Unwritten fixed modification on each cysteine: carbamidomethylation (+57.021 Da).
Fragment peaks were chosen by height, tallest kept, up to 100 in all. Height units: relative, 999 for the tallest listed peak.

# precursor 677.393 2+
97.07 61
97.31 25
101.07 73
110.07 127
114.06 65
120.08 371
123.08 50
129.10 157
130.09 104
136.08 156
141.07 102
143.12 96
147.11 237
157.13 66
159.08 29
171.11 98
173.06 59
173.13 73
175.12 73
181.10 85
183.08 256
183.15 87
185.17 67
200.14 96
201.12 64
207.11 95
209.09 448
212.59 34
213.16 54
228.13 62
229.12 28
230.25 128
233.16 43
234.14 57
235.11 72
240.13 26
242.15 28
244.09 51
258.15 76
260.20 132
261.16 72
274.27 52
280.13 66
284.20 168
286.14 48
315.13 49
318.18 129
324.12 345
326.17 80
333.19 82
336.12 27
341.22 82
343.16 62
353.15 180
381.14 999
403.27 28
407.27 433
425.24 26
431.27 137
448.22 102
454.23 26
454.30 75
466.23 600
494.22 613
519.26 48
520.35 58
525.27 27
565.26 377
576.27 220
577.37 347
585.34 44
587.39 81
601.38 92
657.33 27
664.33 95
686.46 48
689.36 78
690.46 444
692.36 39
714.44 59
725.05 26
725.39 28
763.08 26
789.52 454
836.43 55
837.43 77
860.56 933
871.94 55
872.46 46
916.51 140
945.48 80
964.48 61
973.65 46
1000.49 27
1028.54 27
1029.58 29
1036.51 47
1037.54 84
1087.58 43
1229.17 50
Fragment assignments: {"147.11": "y1+", "260.20": "y2+", "407.27": "y3+", "520.35": "y4+", "577.37": "y5+", "690.46": "y6+", "789.52": "y7+", "860.56": "y8+", "973.65": "y9+", "209.09": "b2+", "324.12": "b3+", "381.14": "b4+", "494.22": "b5+", "565.26": "b6+", "664.33": "b7+", "129.10": "y1-H2O+", "130.09": "y1-NH3+", "181.10": "a2+", "353.15": "a4+", "466.23": "a5+", "143.12": "internal GL-CO", "171.11": "internal GL", "173.06": "internal DG", "185.17": "internal VL-CO", "213.16": "internal VL", "233.16": "internal IF-CO", "242.15": "internal GLA", "261.16": "internal IF", "284.20": "internal LAV", "286.14": "internal DGL", "318.18": "internal GIF", "341.22": "internal GLAV", "431.27": "internal LGIF", "454.23": "internal PDGLA", "101.07": "Q immonium", "120.08": "F immonium"}
What it could be:
1. (pyro)-QPDGLAVLGIFLK | almost certain, 99%
PTMs: cyclisation to pyroglutamate on the N-terminus
Molecular formula: C65H104N14O17
Monoisotopic mass: 1352.7704 Da
Matched intensity: 67%
Species: Homo sapiens

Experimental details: The biological material was derived from Homo sapiens. Sample conditions: material: lung tissue; clinical group: lung adenocarcinoma tumor; method: nanoLC-MS/MS, Q Exactive Plus, data-dependent, label-free. The peptide ions were fragmented by HCD.